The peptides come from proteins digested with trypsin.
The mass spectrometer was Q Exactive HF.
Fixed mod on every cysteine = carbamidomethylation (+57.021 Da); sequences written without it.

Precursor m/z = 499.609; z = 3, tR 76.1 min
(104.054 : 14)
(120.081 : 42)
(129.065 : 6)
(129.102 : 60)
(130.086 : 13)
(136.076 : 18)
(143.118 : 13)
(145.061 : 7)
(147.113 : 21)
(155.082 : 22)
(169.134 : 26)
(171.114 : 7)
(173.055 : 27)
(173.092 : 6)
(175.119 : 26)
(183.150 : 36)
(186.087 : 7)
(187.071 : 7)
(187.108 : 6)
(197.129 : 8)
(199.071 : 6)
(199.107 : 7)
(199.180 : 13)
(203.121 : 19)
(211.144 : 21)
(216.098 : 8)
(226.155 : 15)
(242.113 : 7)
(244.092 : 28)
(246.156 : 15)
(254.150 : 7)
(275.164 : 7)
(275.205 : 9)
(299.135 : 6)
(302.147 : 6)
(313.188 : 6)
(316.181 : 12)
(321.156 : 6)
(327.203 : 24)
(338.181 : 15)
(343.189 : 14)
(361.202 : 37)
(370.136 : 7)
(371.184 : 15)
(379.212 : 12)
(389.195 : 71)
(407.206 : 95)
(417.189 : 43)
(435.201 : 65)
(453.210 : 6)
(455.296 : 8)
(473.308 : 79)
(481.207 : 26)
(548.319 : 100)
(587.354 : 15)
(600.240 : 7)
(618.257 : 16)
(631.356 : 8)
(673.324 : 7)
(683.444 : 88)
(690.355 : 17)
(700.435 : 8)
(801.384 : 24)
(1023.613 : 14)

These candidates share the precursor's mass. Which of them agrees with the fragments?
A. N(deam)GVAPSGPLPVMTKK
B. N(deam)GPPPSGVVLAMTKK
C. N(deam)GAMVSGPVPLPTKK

Candidate C. b and y ions matched to peaks: 4 for A, 4 for B and 8 for C.

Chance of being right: 0.98
Annotation: 104.054: M immonium; 129.102: y1-H2O; 130.086: y1-NH3; 145.061: a2; 147.113: y1; 173.055: b2; 216.098: a3; 242.113: SGP internal; 244.092: b3; 254.150: GPV internal; 275.205: y2; 327.203: PTK internal; 455.296: y4-H2O; 473.308: y4; 600.240: b7-H2O; 618.257: b7; 683.444: y6; 1023.613: y10